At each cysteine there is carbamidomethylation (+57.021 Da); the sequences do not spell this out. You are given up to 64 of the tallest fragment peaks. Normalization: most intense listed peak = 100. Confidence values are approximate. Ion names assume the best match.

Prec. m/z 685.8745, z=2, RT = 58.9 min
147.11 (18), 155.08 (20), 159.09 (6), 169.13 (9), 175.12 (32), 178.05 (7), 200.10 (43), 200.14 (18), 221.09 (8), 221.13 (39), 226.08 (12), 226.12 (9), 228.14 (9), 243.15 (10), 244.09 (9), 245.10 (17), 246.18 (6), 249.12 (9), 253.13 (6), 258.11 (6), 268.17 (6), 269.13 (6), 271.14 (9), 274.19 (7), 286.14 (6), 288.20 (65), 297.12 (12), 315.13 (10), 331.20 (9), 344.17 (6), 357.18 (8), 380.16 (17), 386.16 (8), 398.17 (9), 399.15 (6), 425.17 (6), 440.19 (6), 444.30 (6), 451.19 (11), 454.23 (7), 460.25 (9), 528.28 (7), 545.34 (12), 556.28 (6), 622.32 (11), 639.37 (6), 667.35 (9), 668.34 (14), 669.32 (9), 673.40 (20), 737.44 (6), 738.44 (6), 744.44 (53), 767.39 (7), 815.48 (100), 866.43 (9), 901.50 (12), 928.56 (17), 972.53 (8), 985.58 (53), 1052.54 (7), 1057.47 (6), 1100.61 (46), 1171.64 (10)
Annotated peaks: 175.12: y1 +R; 274.19: y2 +V; 444.30: y4 +AV; 545.34: y5 +T; 673.40: y6 +Q; 744.44: y7 +A; 815.48: y8 +A; 928.56: y9 +L; 985.58: y10 +G; 1100.61: y11 +D; 1171.64: y12 +A; 200.10: b3 +AGA; 271.14: b4 +A; 386.16: b5 +D; 556.28: b7 +GL; 253.13: b4-H2O; 243.15: a4; 528.28: a7; 244.09: internal ADG; 258.11: internal AAD; 286.14: internal DGL; 315.13: internal GAAD; 357.18: internal ADGL
Proposed sequence: AGAADGLAAQTAVVR
Match confidence: confident, 99%
Modifications: none | Formula: C57H99N19O20 | Cleavages seen: 11 of 14 | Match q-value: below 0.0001 | Neutral mass: 1369.734 Da

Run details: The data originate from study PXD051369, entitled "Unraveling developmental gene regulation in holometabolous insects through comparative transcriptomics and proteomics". Source organism: Bombyx mori. Sample conditions: material: whole animal; time: pupa, day 3 post-pupation; stage: pupa. Proteolytic enzyme: trypsin. The spectra come from Orbitrap Exploris 480, and fragmentation was by HCD.